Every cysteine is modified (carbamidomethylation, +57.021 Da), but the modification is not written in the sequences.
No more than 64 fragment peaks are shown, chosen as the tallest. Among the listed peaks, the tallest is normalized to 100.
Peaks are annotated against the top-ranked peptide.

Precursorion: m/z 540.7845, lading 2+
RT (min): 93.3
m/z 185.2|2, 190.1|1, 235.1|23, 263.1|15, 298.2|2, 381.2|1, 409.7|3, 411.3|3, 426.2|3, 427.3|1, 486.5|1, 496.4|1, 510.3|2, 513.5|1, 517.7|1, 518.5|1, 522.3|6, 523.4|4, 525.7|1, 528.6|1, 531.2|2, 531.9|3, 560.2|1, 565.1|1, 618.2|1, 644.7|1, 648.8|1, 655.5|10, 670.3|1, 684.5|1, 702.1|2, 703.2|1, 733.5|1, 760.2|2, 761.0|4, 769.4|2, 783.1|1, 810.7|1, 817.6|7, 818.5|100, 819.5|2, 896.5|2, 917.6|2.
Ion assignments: 235.1 (a2); 263.1 (b2); 409.7 (y6^2+); 411.3 (y3); 426.2 (b3); 522.3 (y4-H2O); 531.9 (precursor-H2O^2+); 655.5 (y5); 818.5 (y6); 819.5 (y6 M+1)
Candidate peptides:
- YVYDELLR[+10.0083] - 99%
PTMs: a heavy SILAC label on R8
Formula: C44[13C]6H75N7[15N]4O15
Theoretical neutral mass: 1079.5527 Da
Bond coverage: 3 of 7
Taxon: Staphylococcus aureus

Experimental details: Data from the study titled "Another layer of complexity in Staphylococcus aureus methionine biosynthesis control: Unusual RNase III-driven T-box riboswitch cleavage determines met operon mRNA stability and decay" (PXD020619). Sampled organism(s): Staphylococcus aureus subsp. aureus str. Newman. enzyme=trypsin. Fragmentation mode: CID. Fragments were measured at unit resolution, so match them within 0.5 m/z.